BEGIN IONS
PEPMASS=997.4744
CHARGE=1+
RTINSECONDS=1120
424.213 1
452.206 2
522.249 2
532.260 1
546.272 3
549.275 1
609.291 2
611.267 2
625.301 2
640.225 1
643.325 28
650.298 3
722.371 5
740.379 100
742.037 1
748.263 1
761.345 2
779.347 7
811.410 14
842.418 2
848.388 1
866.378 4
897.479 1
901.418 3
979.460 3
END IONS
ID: GEAPPPTESL
Reliability: 99%
Precursor mass error: -9.3 ppm | Matched intensity: 93% | Cleavages seen: 8 of 9 | Protein match: Testis-specific Y-encoded-like protein 2 (TSPYL2, Q9H2G4) | Order not shown by the fragments: G1-E2
Ions assigned:
ion	m/z
a5	424.213
b5	452.206
PPPTE internal	522.249
y5	546.272
b6	549.275
y6-18	625.301
y6	643.325
b7	650.298
y7-18	722.371
y7	740.379
b8-18	761.345
b8	779.347
y8	811.410
b9-18	848.388
b9	866.378
precursor-18	979.460

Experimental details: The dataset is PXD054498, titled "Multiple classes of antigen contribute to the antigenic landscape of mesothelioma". The sample material stems from Homo sapiens. Recorded for this sample: material: pleural effusion cells; clinical group: epithelioid malignant pleural mesothelioma; extract: HLA class I peptides (W6/32 immunoprecipitation). The analysis was done without digesting the sample with a protease. Spectrometer: Bruker Daltonics timsTOF series.